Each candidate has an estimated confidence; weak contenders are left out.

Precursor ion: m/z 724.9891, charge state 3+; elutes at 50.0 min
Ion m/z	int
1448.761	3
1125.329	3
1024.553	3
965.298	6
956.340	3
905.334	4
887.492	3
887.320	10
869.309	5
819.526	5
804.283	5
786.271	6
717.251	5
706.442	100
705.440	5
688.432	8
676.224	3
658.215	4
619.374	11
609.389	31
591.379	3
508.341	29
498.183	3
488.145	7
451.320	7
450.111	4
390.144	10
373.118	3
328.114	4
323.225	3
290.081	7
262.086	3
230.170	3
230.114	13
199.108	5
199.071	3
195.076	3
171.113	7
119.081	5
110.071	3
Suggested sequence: TQC(+57.02)PDDSTC(+57.02)C(+57.02)ELPTGK(+304.21) (very high)
Mods: carbamidomethylation on C3, carbamidomethylation on C9, carbamidomethylation on C10 and a TMTpro tag on K16 | Chemical formula: C80[13C]7H142N22[15N]2O34S3 | Monoisotopic mass: 2171.9458 Da | Precursor error: -0.1 ppm | Intensity explained: 81% | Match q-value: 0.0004 | From protein: Progranulin (Grn, P23785) | Protein positions: 211-226 | Measured neutral mass: 2171.945 Da
Fragment ions: y1 at 451.320 | y2 at 508.341 | y3 at 609.389 | y4 at 706.442 | y5 at 819.526 | b2 at 230.114 | b3 at 390.144 | b6 at 717.251 | b7 at 804.283 | b8 at 905.334 | y3-H2O at 591.379 | y4-H2O at 688.432 | b3-NH3 at 373.118 | b7-H2O at 786.271 | b8-H2O at 887.320 | internal PT-CO at 171.113 | internal PT at 199.108 | internal TC(+57.02) at 262.086 | internal C(+57.02)E at 290.081 | internal PDD at 328.114 | internal C(+57.02)C(+57.02)E at 450.111 | internal C(+57.02)PDD at 488.145 | internal PDDSTC(+57.02) at 676.224

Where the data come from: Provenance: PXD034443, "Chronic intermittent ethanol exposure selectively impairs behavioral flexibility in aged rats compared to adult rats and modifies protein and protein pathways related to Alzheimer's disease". The material is from Rattus norvegicus. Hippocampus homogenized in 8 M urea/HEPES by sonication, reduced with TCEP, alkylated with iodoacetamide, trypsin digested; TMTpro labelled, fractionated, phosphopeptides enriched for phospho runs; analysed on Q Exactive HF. Conditions of this sample: material: hippocampus; time: young adult (8 weeks old at start); tmt mix: ethanol gavage and water gavage rats; fraction: 5. The proteins had been digested by trypsin. These spectra were measured on Q Exactive HF.